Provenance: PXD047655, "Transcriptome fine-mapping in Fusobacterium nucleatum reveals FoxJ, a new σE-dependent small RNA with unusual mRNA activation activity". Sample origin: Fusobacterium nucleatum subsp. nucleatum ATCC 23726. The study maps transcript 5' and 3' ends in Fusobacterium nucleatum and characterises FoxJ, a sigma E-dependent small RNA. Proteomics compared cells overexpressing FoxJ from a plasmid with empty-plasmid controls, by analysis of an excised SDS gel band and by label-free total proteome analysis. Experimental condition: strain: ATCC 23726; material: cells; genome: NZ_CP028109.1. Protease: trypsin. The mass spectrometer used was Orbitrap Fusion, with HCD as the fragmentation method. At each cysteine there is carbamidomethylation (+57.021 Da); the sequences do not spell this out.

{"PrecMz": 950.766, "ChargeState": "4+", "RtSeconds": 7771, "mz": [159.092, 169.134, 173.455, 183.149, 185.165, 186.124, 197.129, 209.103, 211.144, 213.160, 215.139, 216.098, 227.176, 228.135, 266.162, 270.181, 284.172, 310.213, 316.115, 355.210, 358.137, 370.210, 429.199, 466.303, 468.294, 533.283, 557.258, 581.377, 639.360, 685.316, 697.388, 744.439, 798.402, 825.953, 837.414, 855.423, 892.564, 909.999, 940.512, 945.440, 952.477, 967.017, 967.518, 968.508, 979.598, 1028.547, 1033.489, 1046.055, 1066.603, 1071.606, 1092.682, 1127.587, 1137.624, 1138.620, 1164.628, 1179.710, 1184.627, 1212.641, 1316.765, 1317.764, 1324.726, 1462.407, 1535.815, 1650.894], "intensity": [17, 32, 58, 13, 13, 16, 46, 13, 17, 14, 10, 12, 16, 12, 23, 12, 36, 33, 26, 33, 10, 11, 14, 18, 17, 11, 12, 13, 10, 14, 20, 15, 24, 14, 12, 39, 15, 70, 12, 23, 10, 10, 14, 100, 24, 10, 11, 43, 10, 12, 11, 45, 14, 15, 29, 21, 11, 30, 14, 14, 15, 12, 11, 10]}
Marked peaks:
m/z 284.172: y2
m/z 355.210: y3
m/z 468.294: y4
m/z 581.377: y5
m/z 892.564: y8
m/z 979.598: y9
m/z 1092.682: y10
m/z 1179.710: y11
m/z 1316.765: y12
m/z 1650.894: y16
m/z 825.953: y16²⁺
m/z 909.999: y18²⁺
m/z 967.017: y19²⁺
m/z 1046.055: y21²⁺
m/z 1127.587: y22²⁺
m/z 1212.641: y24²⁺
m/z 316.115: b3
m/z 429.199: b4
m/z 557.258: b5
m/z 685.316: b6
m/z 798.402: b7
m/z 855.423: b8
m/z 968.508: b9
m/z 1164.628: b11
m/z 266.162: y2-H2O
m/z 837.414: b8-H2O
m/z 940.512: a9
m/z 169.134: PV-CO internal
m/z 183.149: IP-CO internal
m/z 185.165: VI-CO internal
m/z 197.129: PV internal
m/z 209.103: AH internal
m/z 211.144: IP internal
m/z 213.160: VI internal
m/z 215.139: TI internal
m/z 216.098: TN internal
m/z 227.176: IL internal
m/z 270.181: IVG internal
m/z 310.213: IPV internal
m/z 370.210: LQQ internal
m/z 466.303: PVIVG internal
m/z 967.518: y19²⁺ iso1
m/z 1317.764: y12 iso1
Best hit: N(+0.98)AELQQLGIPVIVGIYGTNPAGGGYHSISPTILIAHK, 95%
Formula: C173H275N45O51
Theoretical neutral mass: 3799.0309 Da
Intensity explained: 76%
Order taken from the database: N1-E3, P10-V11, I12-V13, G14-I15, G17-T18, P20-A21, G22-Y25, P30-I32, H36-K37